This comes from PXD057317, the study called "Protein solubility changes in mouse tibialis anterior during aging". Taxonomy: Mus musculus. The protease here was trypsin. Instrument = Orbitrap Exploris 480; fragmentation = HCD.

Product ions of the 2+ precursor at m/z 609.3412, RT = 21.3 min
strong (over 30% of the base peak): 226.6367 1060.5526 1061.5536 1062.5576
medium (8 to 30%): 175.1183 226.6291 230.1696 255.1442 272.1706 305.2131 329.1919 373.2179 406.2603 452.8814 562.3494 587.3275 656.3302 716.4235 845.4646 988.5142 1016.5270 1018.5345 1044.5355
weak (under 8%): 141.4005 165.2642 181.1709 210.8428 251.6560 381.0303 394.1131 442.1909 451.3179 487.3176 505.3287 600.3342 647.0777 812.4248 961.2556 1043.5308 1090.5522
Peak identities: 175.1183 y1, 272.1706 y2, 373.2179 y3, 656.3302 y6, 812.4248 y8, 406.2603 b1, 505.3287 b2, 562.3494 b3, 716.4235 b5, 845.4646 b6, 255.1442 y2-NH3, 487.3176 b2-H2O, 600.3342 p-H2O(2+), 305.2131 whole tag
Shortlist:
1. [TMTpro]-TVGPGETPR, 0.99
Intensity explained: 23%
Taxon: Mus musculus
Measured neutral mass: 1216.668 Da